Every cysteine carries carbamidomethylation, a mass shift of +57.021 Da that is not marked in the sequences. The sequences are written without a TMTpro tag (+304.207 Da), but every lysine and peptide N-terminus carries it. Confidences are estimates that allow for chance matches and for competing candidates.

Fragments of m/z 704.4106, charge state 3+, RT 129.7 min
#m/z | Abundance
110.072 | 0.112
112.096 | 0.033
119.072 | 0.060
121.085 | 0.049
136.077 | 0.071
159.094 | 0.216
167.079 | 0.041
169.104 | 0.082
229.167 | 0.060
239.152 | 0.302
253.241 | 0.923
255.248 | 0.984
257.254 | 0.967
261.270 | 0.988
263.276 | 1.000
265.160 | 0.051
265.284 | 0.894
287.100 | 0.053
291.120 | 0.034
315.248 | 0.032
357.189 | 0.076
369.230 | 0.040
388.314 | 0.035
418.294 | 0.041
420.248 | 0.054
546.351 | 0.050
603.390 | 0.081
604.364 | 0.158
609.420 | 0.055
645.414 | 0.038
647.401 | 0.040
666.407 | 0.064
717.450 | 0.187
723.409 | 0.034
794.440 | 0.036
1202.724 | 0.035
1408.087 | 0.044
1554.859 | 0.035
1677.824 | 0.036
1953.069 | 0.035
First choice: DAILFPSFIHSQK
Assignment confidence: 55%
Competing matches: DALLFPSFIHSQK, probability 30%
The I/L forms fit the peaks equally well.
Precursor neutral mass: 2110.210 Da
Annotation under the best match: immonium H = 110.072; b1+ = 420.248; b3+ = 604.364; y3+ = 666.407; b4+ = 717.450; b10++ = 723.409

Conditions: Source organism: Cricetulus griseus. The sample: run type: fraction series; strain: CHO-K1 GS; material: cells; extract: tryptic peptides, high pH reversed-phase fraction; fraction: fraction 4. The proteins had been digested by trypsin. Which instrument? timsTOF Pro.